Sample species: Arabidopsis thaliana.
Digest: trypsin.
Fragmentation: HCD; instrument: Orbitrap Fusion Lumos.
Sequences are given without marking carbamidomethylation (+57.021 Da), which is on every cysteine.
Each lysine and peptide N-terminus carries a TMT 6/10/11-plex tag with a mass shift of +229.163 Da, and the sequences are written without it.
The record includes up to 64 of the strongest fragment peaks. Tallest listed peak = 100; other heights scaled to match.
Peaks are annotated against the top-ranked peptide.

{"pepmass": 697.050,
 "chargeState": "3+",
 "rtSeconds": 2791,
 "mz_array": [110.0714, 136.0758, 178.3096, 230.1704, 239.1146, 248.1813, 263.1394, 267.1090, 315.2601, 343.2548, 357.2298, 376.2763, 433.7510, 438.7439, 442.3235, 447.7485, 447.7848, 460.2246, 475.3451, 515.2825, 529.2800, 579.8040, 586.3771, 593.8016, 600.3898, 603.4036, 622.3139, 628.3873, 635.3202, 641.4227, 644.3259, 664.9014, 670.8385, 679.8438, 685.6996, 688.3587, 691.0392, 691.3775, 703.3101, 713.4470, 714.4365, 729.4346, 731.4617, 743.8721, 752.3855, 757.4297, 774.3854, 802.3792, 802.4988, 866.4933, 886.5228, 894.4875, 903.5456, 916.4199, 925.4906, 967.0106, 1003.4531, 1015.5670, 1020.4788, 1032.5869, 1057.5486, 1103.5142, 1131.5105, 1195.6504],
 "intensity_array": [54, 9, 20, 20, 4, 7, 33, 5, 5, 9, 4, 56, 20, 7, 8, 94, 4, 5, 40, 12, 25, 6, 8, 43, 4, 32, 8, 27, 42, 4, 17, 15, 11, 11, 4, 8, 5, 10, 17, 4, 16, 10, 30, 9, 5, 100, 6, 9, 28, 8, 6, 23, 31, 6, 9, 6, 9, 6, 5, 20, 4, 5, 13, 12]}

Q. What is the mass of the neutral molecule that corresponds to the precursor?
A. Taking the proton mass 1.00728 off the m/z and then multiplying by 3 gives 2088.128 Da.

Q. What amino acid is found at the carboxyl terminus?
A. Residue: lysine (K).

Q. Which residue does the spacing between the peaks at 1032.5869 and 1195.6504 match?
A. A difference of 163.0635 is observed; it matches tyrosine (Y), residue mass 163.0633.

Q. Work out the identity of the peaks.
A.
110.0714  immonium H
136.0758  immonium Y
230.1704  intact tag
239.1146  int EH-CO
267.1090  int EH
315.2601  a1
343.2548  b1
376.2763  y1
438.7439  b6-H2O 2+
442.3235  b2
447.7485  b6 2+
475.3451  y2
529.2800  b7 2+
586.3771  y3-NH3
593.8016  b8 2+
600.3898  a4
603.4036  y3
628.3873  b4
635.3202  b9-H2O 2+
644.3259  b9 2+
670.8385  b10-H2O 2+
679.8438  b10 2+
691.3775  prec-NH3 3+
713.4470  y4-H2O
714.4365  y4-NH3
729.4346  a5
731.4617  y4
743.8721  b11 2+
757.4297  b5
802.4988  y5
866.4933  a6
886.5228  y6-NH3
894.4875  b6
903.5456  y6
1015.5670  y7-NH3
1032.5869  y7
1057.5486  b7
1195.6504  y8

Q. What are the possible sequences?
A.
- IVGEEHYETAQQVK, probability 99%